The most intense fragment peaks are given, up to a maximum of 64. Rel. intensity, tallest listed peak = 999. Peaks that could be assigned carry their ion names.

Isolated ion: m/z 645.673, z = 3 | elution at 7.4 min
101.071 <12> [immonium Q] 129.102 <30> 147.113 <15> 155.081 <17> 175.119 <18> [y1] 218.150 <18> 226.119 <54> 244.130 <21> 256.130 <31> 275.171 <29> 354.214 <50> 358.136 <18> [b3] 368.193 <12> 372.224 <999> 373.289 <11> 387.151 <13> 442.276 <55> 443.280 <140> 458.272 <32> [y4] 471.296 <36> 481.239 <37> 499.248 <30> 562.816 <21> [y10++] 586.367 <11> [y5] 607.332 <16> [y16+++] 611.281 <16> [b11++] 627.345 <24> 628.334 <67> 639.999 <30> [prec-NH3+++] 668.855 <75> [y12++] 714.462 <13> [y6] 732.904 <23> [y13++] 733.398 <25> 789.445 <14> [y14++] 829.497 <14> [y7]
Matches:
  DNQLKPDSHADKKPVSR [0.90]
Modified residues: none; Theoretical neutral mass: 1933.9970 Da; From protein: Uncharacterized protein (Amuc_0460, B2UNI6); Residues: 152-168; Organism: Akkermansia muciniphila; Neutral mass: 1933.997 Da; Residues whose order the peaks leave open: N2-Q3, P6-D7, S8-A10, P14-S16

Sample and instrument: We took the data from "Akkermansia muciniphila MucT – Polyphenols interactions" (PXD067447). This sample is of Akkermansia muciniphila ATCC BAA-835 origin. Experimental condition: strain: MucT (ATCC BAA-835); material: cells; medium: basal medium; treatment: vehicle control; time: 12 h. The proteins had been digested by trypsin. Setup: Orbitrap Exploris 480, HCD.